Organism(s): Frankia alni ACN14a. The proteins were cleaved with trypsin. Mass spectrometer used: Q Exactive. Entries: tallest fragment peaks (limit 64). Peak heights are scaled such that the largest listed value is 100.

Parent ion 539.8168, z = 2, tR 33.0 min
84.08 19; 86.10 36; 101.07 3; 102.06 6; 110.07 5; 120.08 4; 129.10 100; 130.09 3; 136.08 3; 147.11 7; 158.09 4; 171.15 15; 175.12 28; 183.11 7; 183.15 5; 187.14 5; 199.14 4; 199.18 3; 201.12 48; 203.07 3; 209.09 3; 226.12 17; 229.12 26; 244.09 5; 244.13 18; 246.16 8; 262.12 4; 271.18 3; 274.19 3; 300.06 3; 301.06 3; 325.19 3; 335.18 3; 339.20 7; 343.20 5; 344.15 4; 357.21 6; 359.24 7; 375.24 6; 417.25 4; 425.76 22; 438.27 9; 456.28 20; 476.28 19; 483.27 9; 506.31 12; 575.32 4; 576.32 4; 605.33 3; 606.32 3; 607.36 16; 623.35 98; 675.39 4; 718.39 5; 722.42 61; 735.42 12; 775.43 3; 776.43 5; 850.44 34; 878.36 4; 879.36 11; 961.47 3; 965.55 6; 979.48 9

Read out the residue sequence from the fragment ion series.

The 2+ precursor at m/z 539.8168 corresponds to a neutral mass of 1077.619 Da.

Starting from water plus a proton (19.018), the y series reads from the C-terminus:
y1 175.12: +156.10 = R
y3 375.24: +200.12 = maybe L/I + S, or T + V; order not shown
y4 476.28: +101.04 = T
y5 623.35: +147.07 = F
y6 722.42: +99.07 = V
y8 965.55: +243.13 = maybe D + K, or R + S; order not shown
Gap between the last y ion and the whole peptide (MH+): 113.08 = L/I

b ions in order from the N-terminus, measured from a proton (1.007):
b2 229.12: +228.11 = maybe D + L/I, or E + V, or M + P; order not shown
b3 357.21: +128.09 = K
b4 456.28: +99.07 = V

Joining the ladders at b 229.12 and y 965.55: 115.04 = D

The steps fix LDKVFT[gap 200.12]R, where a mass stands for residues that they leave open. L is written for L/I.

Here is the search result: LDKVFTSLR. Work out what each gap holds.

Gap 200.12 -> SL (200.116)
Its calculated mass is 1077.618 Da, and the precursor gives 1077.619.

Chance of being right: 0.99
Fragment matches: 84.08 (immonium K-NH3); 86.10 (immonium L/I); 120.08 (immonium F); 158.09 (y1-NH3); 175.12 (y1); 201.12 (a2); 229.12 (b2); 244.13 (internal DK); 271.18 (y2-NH3); 339.20 (b3-H2O); 343.20 (internal DKV); 357.21 (b3); 375.24 (y3); 417.25 (y7-NH3++); 425.76 (y7++); 438.27 (b4-H2O); 456.28 (b4); 476.28 (y4); 483.27 (y8++); 606.32 (y5-NH3); 623.35 (y5); 722.42 (y6); 965.55 (y8)